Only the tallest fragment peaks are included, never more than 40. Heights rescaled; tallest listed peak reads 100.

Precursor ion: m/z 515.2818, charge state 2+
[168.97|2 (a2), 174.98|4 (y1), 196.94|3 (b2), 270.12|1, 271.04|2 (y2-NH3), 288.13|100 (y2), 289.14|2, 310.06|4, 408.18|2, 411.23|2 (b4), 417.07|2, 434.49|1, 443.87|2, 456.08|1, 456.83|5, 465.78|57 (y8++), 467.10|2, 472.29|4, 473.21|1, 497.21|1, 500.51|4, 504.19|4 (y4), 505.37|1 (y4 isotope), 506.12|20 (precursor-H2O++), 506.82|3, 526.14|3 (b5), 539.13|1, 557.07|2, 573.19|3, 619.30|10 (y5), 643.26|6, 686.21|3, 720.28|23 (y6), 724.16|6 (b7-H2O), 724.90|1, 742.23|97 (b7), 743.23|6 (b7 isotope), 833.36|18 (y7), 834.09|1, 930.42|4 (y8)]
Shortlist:
  VPLTDTDIR, very high
Mods: none
Molecular formula: C44H76N12O16
Calculated monoisotopic mass: 1028.5502 Da
Mass error: -1.1 ppm
Bonds covered: 7 of 8
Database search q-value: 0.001
Taxon: Halobacterium salinarum
Measured neutral mass: 1028.549 Da
Stretches of unproven order: T6-D7

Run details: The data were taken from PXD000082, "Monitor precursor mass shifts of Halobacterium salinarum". Species in the dataset: Halobacterium salinarum and Homo sapiens. The study monitors systematic precursor mass shifts in high-resolution LC-MS/MS proteomics data, using tryptic digests of Halobacterium salinarum NRC-1 lysates, including a gas vesicle-depleted lysate, and human lung adenocarcinoma cell line lysates. This run is a gas vesicle-depleted lysate of H. salinarum NRC-1. Experimental condition: strain: NRC-1; material: gas vesicle-depleted cell lysate; medium: complex Halobacterium medium with trace metals (CM+). The peptides result from digestion with trypsin. MS2 spectra: CID, acquired on LTQ Orbitrap. Expect fragment mass errors of up to 0.5 m/z.